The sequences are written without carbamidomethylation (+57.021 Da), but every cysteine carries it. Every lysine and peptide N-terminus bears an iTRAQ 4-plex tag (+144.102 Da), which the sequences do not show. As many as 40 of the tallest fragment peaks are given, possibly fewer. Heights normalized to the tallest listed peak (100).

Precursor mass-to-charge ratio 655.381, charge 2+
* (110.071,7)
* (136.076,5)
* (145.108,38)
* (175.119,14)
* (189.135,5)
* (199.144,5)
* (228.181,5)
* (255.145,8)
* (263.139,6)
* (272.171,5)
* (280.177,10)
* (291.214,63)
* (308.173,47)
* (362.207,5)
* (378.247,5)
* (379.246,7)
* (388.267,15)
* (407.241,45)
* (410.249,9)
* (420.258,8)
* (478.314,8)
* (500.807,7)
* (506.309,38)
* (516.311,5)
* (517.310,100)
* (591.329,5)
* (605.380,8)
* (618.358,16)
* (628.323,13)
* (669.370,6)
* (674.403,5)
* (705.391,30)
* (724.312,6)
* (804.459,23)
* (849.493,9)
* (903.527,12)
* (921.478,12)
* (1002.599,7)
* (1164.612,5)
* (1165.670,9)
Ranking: {"YVVVSTPEK": "firm"}
Formula: C55[13C]6H100N12[15N]2O17
Monoisotopic mass: 1308.7533 Da
Cleavages seen: 8 of 8
From protein: Basigin (Bsg, P18572)
Residues: 278-286
Protein's organism: Mus musculus
Measured neutral mass: 1308.747 Da
Residues whose order the peaks leave open: none
Marked peaks: Y immonium = 136.076; intact tag = 145.108; VV internal = 199.144; a1 = 280.177; y1 = 291.214; b1 = 308.173; a2 = 379.246; b2 = 407.241; y2 = 420.258; a3 = 478.314; b3 = 506.309; y3 = 517.310; b4 = 605.380; y4 = 618.358; b5-H2O = 674.403; y5 = 705.391; y6 = 804.459; y7 = 903.527; y8 = 1002.599

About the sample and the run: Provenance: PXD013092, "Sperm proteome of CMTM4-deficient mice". The analysed material came from Mus musculus. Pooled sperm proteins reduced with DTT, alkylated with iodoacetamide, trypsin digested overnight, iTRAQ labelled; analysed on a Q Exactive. The sample: material: sperm; itraq mix: Cmtm4 knockout and wild type. Digestion protease: trypsin. Instrument = Q Exactive.